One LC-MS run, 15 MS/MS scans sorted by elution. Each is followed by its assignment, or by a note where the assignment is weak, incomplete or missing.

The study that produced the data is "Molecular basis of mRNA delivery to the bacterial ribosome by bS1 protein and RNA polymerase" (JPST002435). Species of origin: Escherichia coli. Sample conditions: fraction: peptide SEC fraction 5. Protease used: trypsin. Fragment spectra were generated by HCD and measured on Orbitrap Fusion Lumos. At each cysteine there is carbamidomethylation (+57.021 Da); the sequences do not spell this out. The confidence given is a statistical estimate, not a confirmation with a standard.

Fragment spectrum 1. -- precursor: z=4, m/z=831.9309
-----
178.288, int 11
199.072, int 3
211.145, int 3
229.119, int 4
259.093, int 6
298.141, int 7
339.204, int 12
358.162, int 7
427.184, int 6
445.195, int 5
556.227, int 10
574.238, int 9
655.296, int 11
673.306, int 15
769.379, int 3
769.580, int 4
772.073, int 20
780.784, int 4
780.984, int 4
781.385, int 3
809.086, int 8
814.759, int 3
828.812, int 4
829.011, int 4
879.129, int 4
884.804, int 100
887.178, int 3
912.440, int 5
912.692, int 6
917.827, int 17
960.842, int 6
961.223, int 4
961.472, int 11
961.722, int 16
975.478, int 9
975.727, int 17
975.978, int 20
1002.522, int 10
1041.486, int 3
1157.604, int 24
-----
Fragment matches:
mz,ion
1002.522,y19^2
1157.604,y22^2
772.073,y22^3
814.759,y23^3
884.804,y25^3
917.827,y26^3
960.842,y27^3
445.195,b4
574.238,b5
673.306,b6
199.072,b2-H2O
298.141,b3-H2O
427.184,b4-H2O
556.227,b5-H2O
655.296,b6-H2O
211.145,internal PL
229.119,internal VE
259.093,internal EE
339.204,internal PLQ
358.162,internal VEE
Top candidate: ESVEEVPLQPVNPHSANRPPVVSDAAPDFVK (0.60); alternatively none of these (0.40)

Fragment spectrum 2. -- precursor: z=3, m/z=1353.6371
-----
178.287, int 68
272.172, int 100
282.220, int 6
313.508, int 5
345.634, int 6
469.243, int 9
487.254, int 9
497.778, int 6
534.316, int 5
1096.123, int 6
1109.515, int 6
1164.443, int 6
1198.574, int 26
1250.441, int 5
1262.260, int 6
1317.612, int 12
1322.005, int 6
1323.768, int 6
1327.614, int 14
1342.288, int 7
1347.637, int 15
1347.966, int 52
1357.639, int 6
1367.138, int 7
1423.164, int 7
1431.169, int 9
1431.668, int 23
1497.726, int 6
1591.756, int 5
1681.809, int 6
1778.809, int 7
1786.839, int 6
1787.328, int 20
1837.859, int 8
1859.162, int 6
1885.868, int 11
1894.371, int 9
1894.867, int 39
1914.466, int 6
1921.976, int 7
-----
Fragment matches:
mz,ion
272.172,y2
1198.574,y11
1327.614,y12
1497.726,y14
1786.839,y32^2
487.254,b4
1681.809,b15
1431.169,b25^2
1787.328,b32^2
1894.371,b34^2
469.243,b4-H2O
1357.639,b24-H2O^2
1885.868,b34-NH3^2
1347.637,prec-H2O^3
1347.966,prec-NH3^3
1431.668,b25^2 isotope
1894.867,b34^2 isotope
Top candidate: EQKTPEGQAPEEIIMDQHEEIEAVEPEASAEQVDPR (0.60); alternatively none of these (0.40)

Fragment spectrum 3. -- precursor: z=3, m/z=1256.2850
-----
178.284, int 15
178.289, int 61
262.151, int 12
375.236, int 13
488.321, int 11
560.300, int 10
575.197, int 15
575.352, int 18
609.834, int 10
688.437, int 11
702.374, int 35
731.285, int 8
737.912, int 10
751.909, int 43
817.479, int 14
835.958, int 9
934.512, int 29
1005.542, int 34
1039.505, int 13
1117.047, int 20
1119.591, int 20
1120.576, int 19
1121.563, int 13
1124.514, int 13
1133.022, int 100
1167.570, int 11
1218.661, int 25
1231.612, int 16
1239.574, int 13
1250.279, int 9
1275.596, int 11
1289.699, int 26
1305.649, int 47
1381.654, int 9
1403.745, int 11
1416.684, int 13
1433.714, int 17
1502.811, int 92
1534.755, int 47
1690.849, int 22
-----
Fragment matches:
mz,ion
262.151,y2
375.236,y3
488.321,y4
575.352,y5
688.437,y6
817.479,y7
1005.542,y9
1120.576,y10
1305.649,y12
1433.714,y13
1534.755,y14
1690.849,y16
1133.022,y21^2
1239.574,y24^2
934.512,b9
1119.591,b11
560.300,b11^2
1218.661,b12
609.834,b12^2
1289.699,b13
1403.745,b15
702.374,b15^2
1502.811,b16
751.909,b16^2
835.958,b18^2
1117.047,b23^2
1167.570,b24^2
1231.612,b25^2
1381.654,b28^2
1416.684,y13-NH3
1124.514,y21-NH3^2
1250.279,prec-H2O^3
575.197,internal PAMCD
Top candidate: KALHEANAVGQVAGGVPAMCDGVTQGQDGMELSLLSR (0.99)
Formula: C156H260N48O54S3 | Mass error: +2.5 ppm | Bond coverage: 19 of 36 | Protein match: Phosphogluconate dehydratase (edd, P0ADF7)

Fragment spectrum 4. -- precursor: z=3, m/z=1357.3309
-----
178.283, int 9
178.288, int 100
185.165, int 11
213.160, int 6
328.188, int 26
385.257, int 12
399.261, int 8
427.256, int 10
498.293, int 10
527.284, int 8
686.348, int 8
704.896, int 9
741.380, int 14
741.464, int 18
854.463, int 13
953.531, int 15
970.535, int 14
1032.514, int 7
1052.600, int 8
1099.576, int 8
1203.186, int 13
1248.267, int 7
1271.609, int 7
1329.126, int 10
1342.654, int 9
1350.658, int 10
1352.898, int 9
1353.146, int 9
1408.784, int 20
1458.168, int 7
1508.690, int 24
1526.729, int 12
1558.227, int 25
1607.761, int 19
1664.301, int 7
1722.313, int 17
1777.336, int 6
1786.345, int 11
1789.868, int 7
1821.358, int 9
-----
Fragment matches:
mz,ion
385.257,y3
741.464,y6
970.535,y9
1099.576,y10
1408.784,y13
704.896,y13^2
1248.267,y34^3
213.160,b2
328.188,b3
427.256,b4
498.293,b5
741.380,b7
854.463,b8
953.531,b9
1052.600,b10
185.165,a2
399.261,a4
Top candidate: LVDVAQDLVVTEDDCGTHEGIM[+15.9949]M[+15.9949]TPVIEGGDVKEPLR (0.90)
Formula: C171H281N45O63S3 | Mass error: +9.3 ppm | Bond coverage: 13 of 36 | Protein match: DNA-directed RNA polymerase subunit beta' (rpoC, P0A8T8)

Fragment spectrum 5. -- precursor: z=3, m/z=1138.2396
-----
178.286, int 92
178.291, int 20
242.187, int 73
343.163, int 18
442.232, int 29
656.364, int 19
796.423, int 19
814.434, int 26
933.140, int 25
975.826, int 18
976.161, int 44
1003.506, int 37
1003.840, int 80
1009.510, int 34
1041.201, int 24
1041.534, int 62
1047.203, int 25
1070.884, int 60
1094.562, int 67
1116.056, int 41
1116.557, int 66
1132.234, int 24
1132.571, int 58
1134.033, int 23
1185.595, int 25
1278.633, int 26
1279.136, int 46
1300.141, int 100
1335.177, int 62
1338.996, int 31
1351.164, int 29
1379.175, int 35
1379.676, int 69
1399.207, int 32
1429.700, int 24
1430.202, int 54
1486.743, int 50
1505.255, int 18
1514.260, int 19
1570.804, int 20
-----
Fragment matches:
mz,ion
1116.056,y21^2
1300.141,y25^2
1379.175,y27^2
1429.700,y28^2
343.163,b4
442.232,b5
656.364,b7
814.434,b9
1116.557,y10-H2O
1185.595,y23-NH3^2
796.423,b9-H2O
1132.234,prec-H2O^3
1132.571,prec-NH3^3
1379.676,y27^2 isotope
1430.202,y28^2 isotope
Top candidate: AGDVVLTGTPDGVGPLQSGDELTVTFDGHSLTTR (0.60); alternatively none of these (0.40)

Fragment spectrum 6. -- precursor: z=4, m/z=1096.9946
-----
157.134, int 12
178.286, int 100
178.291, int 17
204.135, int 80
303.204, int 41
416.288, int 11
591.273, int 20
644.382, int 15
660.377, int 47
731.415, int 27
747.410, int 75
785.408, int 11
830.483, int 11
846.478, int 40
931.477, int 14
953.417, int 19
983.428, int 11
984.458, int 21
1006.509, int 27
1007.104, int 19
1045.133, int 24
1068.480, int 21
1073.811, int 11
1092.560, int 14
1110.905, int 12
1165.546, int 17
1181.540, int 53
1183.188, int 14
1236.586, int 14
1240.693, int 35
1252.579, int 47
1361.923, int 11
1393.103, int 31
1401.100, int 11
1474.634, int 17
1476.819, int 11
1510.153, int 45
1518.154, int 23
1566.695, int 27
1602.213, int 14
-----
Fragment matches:
mz,ion
204.135,y2
303.204,y3
416.288,y4
660.377,y6
747.410,y7
846.478,y8
1006.509,y9
931.477,b9
1401.100,b24^2
1518.154,b26^2
785.408,b8-H2O
Top candidate: VSIDTSSLQYENDDLM[+15.9949]RPDFNNDDYAIACCVSPM[+15.9949]IVGK (0.90)
Formula: C184H286N48O68S4 | Mass error: +4.9 ppm | Bond coverage: 10 of 37 | Protein match: Formate acetyltransferase 1 (pflB, P09373)

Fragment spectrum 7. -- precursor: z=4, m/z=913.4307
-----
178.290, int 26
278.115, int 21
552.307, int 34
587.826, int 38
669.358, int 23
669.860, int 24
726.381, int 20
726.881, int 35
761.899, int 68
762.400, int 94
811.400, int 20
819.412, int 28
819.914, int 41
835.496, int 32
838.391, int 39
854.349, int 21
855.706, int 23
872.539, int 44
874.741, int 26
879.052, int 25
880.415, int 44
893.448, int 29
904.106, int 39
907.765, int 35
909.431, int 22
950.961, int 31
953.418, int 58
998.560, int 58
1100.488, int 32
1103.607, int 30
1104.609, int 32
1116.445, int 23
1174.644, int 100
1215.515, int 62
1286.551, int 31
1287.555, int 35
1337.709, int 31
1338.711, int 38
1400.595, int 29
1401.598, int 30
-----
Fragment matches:
mz,ion
835.496,y7
998.560,y8
Top candidate: INTDCDKTDGFVITHGTDTMEETAYFLDLTVK (0.60); alternatively none of these (0.40)

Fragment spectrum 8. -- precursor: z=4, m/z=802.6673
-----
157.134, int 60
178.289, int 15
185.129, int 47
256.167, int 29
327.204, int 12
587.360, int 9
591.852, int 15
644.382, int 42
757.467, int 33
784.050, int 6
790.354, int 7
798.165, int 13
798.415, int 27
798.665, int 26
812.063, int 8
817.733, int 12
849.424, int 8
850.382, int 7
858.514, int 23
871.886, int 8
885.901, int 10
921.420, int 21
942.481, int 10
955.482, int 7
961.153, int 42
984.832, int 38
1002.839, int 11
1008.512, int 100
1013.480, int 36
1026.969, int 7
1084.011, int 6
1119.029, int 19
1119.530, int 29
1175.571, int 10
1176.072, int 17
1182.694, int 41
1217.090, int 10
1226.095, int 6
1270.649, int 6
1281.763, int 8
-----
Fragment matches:
mz,ion
587.360,y5
644.382,y6
757.467,y7
858.514,y8
1182.694,y11
591.852,y11^2
1281.763,y12
961.153,y26^3
984.832,y27^3
1008.512,y28^3
185.129,b2
256.167,b3
327.204,b4
1013.480,b19^2
1119.029,b21^2
1175.571,b22^2
784.050,b22^3
1226.095,b23^2
817.733,b23^3
1217.090,b23-H2O^2
157.134,a2
798.165,prec-H2O^4
798.415,prec-NH3^4
798.665,prec-NH3^4 isotope
1119.530,b21^2 isotope
1176.072,b22^2 isotope
Top candidate: ALAAGADVVHFDVMDNHYVPNLTIGPMVLK (0.90)
Formula: C145H227N37O41S2 | Mass error: +4.5 ppm | Bond coverage: 10 of 29 | Protein match: Ribulose-phosphate 3-epimerase (rpe, P0AG09)

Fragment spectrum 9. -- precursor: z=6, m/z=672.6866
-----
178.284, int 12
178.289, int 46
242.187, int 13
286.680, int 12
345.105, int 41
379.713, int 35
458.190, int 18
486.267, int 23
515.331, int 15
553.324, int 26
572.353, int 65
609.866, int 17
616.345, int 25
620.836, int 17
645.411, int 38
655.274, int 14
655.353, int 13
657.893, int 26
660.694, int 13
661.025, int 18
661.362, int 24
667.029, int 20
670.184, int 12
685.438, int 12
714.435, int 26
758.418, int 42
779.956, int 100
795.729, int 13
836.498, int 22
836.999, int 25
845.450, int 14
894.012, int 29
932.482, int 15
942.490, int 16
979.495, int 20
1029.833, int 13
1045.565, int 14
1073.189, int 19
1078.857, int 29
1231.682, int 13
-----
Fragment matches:
mz,ion
515.331,y5
572.353,y6
286.680,y6^2
685.438,y7
795.729,b21^3
Top candidate: LAFENPLSHHFAHNDLLLAEDATAFSHSFLLGGAVLR (0.60); alternatively none of these (0.40)

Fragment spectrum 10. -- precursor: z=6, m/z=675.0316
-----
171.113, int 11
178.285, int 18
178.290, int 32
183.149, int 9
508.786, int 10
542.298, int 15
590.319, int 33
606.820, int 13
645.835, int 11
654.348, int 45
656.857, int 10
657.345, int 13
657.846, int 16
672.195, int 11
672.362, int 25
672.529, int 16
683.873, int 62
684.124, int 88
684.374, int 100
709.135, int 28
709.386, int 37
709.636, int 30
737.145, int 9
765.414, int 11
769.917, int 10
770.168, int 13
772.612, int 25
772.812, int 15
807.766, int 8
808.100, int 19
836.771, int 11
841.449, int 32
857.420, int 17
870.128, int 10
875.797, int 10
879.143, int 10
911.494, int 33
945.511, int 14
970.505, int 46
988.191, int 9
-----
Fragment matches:
mz,ion
508.786,y9^2
590.319,y10^2
654.348,y11^2
807.766,y21^3
841.449,y22^3
879.143,y23^3
911.494,y24^3
988.191,y26^3
171.113,b2
857.420,b9
970.505,b10
542.298,b11^2
606.820,b12^2
657.345,b13^2
875.797,b25^3
645.835,y11-NH3^2
672.195,prec-NH3^6
657.846,b13^2 isotope
672.362,prec-NH3^6 isotope
672.529,prec-NH3^6 2nd isotope
808.100,y21^3 isotope
Top candidate: GLMAKPDGSIIETPITANFREGLNVLQYFISTHGARK (0.90)
Formula: C181H290N50O53S | Mass error: +5.0 ppm | Bond coverage: 13 of 36 | Protein match: DNA-directed RNA polymerase subunit beta' (rpoC, P0A8T8)

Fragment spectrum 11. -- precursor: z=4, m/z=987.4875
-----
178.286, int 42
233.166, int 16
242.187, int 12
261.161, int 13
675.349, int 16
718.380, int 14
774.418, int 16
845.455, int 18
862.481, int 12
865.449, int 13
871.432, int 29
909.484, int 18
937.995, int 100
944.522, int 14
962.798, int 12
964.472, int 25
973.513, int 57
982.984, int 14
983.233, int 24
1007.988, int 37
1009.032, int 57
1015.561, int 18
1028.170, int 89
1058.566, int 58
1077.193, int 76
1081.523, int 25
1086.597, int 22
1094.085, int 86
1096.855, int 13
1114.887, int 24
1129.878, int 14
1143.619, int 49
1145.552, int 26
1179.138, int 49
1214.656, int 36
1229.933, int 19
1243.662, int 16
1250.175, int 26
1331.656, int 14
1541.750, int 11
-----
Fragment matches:
mz,ion
862.481,y7
1243.662,y10
1094.085,y19^2
962.798,y25^3
1541.750,y27^2
1028.170,y27^3
1077.193,y28^3
1114.887,y29^3
261.161,b2
718.380,b6
865.449,b7
845.455,y7-NH3
233.166,a2
982.984,prec-H2O^4
983.233,prec-NH3^4
Top candidate: LFESQLFPVCASDEHGEALFNLAQPHFPLLNYSR (0.60); alternatively none of these (0.40)

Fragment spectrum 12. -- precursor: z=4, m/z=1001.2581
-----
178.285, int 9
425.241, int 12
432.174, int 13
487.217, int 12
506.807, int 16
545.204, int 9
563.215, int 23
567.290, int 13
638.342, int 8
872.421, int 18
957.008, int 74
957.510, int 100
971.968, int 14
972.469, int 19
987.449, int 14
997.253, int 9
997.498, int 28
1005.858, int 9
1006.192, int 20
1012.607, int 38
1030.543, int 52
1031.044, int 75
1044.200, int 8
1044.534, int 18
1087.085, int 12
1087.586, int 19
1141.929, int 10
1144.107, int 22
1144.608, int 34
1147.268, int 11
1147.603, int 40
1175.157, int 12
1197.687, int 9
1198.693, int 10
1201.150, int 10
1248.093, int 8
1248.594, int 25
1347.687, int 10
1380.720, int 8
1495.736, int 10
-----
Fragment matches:
mz,ion
567.290,y5
1347.687,y12
957.008,y17^2
638.342,y17^3
1030.543,y18^2
1087.085,y19^2
1144.107,y20^2
1005.858,y27^3
1044.200,y28^3
1147.268,y31^3
432.174,b4
563.215,b5
872.421,b8
987.449,b9
545.204,b5-H2O
425.241,internal PIVD
957.510,y17^2 isotope
1006.192,y27^3 isotope
1031.044,y18^2 isotope
1044.534,y28^3 isotope
1087.586,y19^2 isotope
1144.608,y20^2 isotope
1147.603,y31^3 isotope
Top candidate: TTNDMPIVDPQGFDALNLFPLQINPHFTNALPEGHK (0.90)
Formula: C181H273N47O54S | Mass error: +6.3 ppm | Bond coverage: 10 of 35 | Protein match: Peptidase E (pepE, P0A7C7)

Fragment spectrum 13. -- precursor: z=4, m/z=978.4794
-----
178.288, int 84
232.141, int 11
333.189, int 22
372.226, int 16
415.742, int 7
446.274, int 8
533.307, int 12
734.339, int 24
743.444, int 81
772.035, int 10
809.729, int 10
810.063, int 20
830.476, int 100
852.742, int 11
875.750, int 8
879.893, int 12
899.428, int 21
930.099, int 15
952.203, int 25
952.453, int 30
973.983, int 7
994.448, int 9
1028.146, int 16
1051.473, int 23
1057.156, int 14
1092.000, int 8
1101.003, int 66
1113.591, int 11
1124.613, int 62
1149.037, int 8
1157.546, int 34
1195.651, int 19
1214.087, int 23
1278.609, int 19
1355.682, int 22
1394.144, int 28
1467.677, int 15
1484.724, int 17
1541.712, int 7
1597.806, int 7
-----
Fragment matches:
mz,ion
232.141,y2
333.189,y3
446.274,y4
533.307,y5
743.444,y7
372.226,y7^2
830.476,y8
415.742,y8^2
1124.613,y10
1195.651,y11
1355.682,y12
1484.724,y13
1597.806,y14
1157.546,b12
879.893,b18^2
994.448,b20^2
1051.473,b21^2
1101.003,b22^2
1214.087,b24^2
1278.609,b25^2
1394.144,b27^2
1467.677,b28^2
1092.000,b22-H2O^2
1149.037,b23-NH3^2
973.983,prec-H2O^4
Top candidate: ALAM[+15.9949]GGIFGGEHSGVNDETQNVLLECAFFSPLSITGR (0.90)
Formula: C170H264N46O56S2 | Mass error: +5.6 ppm | Bond coverage: 17 of 36 | Protein match: Phenylalanine--tRNA ligase beta subunit (pheT, Q8XE32)

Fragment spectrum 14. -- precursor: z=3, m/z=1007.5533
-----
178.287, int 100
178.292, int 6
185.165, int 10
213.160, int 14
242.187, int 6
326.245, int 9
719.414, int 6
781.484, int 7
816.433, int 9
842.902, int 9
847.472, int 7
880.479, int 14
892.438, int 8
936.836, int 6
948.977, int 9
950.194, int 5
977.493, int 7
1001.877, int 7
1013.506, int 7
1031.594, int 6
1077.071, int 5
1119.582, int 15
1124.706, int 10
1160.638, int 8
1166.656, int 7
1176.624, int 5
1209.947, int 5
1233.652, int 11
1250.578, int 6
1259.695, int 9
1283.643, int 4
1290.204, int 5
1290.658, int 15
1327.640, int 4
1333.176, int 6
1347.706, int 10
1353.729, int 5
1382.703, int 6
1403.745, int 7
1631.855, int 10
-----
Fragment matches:
mz,ion
1124.706,y11
950.194,y27^3
1327.640,b13
842.902,b16^2
892.438,b17^2
948.977,b18^2
977.493,b19^2
1176.624,b23^2
1353.729,b26^2
1001.877,prec-NH3^3
Top candidate: TAPDGEHGVNLVHLEDVIGAITLLLQAPK (0.90)
Formula: C135H222N36O42 | Mass error: +1.3 ppm | Bond coverage: 8 of 28 | Protein match: Protein YeeZ (yeeZ, P0AD13)
Probably mixed in: VLLLDNLSDYIKPGMSVEAIQGIIASMK, 3+, precursor 1006.89. Ions: b2 213.160, b3 326.245, y7 719.414, b7 781.484, y8 847.472, y10 1031.594, y11 1160.638, b11 1259.695, y16 1631.855

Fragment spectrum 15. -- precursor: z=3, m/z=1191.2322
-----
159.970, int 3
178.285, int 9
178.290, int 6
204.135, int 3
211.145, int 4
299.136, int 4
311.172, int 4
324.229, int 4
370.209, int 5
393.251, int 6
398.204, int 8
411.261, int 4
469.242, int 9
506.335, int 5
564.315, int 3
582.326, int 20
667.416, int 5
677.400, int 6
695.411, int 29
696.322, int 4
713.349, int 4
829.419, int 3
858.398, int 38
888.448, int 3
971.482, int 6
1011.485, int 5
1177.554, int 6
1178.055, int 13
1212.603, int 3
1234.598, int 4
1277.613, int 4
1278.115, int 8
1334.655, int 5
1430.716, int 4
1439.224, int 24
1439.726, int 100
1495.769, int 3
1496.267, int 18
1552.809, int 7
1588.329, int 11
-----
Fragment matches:
mz,ion
204.135,y2
398.204,y7^2
1011.485,y9
888.448,b8
Top candidate: VEEFAAQLGSDIVLQCDVAEDASIDTMFAELGK (0.60); alternatively none of these (0.40)